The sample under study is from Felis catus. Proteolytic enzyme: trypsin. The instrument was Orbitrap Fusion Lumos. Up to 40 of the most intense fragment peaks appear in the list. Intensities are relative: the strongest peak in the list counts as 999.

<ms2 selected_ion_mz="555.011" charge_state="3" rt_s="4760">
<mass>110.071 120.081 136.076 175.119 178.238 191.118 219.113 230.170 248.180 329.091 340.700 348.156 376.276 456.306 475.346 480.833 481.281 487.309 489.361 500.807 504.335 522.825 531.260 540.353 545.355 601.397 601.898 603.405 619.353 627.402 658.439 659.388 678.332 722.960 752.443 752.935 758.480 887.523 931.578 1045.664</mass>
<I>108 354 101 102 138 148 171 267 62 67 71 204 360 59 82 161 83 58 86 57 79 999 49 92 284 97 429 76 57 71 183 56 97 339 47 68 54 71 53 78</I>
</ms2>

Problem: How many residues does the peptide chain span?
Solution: 10 residues.

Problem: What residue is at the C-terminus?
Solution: K (lysine).

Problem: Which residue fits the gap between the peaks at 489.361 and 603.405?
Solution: The step is 114.044; asparagine (N) has residue mass 114.043 and matches it.

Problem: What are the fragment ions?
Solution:
- 376.28: y1+ +K[+229.1629]
- 489.36: y2+ +L
- 603.41: y3+ +N
- 480.83: y4++ +K[+229.1629]
- 545.36: y5++ +E
- 601.90: y6++ +I
- 658.44: y7++ +I
- 722.96: y8++ +E
- 758.48: y9++ +A
- 219.11: b2+ +FA
- 348.16: b3+ +E
- 191.12: a2+
- 487.31: int(EK[+229.1629])
- 120.08: immonium F
- 230.17: tag ion

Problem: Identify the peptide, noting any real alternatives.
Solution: FAEIIEK[+229.1629]NLK[+229.1629] (confidence 99%)

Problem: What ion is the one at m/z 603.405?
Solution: The signal at m/z 603.405 is annotated y3+: the last 3 residues (NLK), charge 1+.

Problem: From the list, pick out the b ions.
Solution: b2 and b3.

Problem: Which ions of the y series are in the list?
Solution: y1, y2, y3, y4, y5, y6, y7, y8 and y9.

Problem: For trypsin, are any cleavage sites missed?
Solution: The enzyme failed to cut after K7, giving a count of 1.